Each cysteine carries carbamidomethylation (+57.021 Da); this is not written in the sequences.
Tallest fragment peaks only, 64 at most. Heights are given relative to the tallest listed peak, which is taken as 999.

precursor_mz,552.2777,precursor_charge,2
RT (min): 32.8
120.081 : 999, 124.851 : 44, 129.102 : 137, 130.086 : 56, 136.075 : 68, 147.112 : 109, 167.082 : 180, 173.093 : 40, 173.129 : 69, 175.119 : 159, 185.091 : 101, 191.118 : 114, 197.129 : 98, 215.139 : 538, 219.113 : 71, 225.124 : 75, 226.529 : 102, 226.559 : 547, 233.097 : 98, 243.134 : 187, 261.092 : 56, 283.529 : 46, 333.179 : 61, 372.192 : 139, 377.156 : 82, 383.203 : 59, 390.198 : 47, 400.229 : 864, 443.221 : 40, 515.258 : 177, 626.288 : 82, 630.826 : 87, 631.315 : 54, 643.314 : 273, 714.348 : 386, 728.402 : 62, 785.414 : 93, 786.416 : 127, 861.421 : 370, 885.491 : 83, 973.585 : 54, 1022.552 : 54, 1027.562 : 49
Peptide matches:
1. ELFAQDPQR (prob. 99%)
Modified residues: none
Error: +0.1 ppm
Share of listed intensity explained: 64%
Bonds covered: 6 of 8
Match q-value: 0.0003
Protein match: Glucose-6-phosphate isomerase (FOMPIDRAFT_1033695, S8F3E9)
Stretches of unproven order: E1-L2, P7-Q8
Matched peaks:
120.081 : 999 = imm(F), 124.851 : 44 = unknown, 129.102 : 137 = unknown, 130.086 : 56 = unknown, 136.075 : 68 = unknown, 147.112 : 109 = unknown, 167.082 : 180 = unknown, 173.093 : 40 = unknown, 173.129 : 69 = unknown, 175.119 : 159 = y_1, 185.091 : 101 = unknown, 191.118 : 114 = int. FA-CO, 197.129 : 98 = unknown, 215.139 : 538 = a_2, 219.113 : 71 = int. FA, 225.124 : 75 = b_2-H2O, 226.529 : 102 = unknown, 226.559 : 547 = unknown, 233.097 : 98 = unknown, 243.134 : 187 = b_2, 261.092 : 56 = unknown, 283.529 : 46 = unknown, 333.179 : 61 = unknown, 372.192 : 139 = b_3-H2O, 377.156 : 82 = unknown, 383.203 : 59 = y_3-NH3, 390.198 : 47 = b_3, 400.229 : 864 = y_3, 443.221 : 40 = unknown, 515.258 : 177 = y_4, 626.288 : 82 = y_5-NH3, 630.826 : 87 = unknown, 631.315 : 54 = unknown, 643.314 : 273 = y_5, 714.348 : 386 = y_6, 728.402 : 62 = unknown, 785.414 : 93 = unknown, 786.416 : 127 = unknown, 861.421 : 370 = y_7, 885.491 : 83 = unknown, 973.585 : 54 = unknown, 1022.552 : 54 = unknown, 1027.562 : 49 = unknown

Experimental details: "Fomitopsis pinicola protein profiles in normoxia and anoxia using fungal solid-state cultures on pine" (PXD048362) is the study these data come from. Organism: Fomitopsis pinicola. The enzyme used for digestion was trypsin. Instrument: Orbitrap Exploris 480.